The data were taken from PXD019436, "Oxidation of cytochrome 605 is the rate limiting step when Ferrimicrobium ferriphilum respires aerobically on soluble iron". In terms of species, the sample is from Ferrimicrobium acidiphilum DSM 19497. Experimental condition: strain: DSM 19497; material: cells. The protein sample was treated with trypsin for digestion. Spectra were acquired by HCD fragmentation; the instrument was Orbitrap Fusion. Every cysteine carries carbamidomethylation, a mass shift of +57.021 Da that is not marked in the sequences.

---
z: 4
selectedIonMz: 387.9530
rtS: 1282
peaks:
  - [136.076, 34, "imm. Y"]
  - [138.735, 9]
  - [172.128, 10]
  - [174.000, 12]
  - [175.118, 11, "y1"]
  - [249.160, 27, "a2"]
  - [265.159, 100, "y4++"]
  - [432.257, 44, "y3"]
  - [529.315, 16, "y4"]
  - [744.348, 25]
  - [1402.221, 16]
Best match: YIEELKEDPKER
Estimated probability: 90%
Molecular formula: C68H109N17O24
Calculated monoisotopic mass: 1547.7831 Da
Precursor error: -0.2 ppm
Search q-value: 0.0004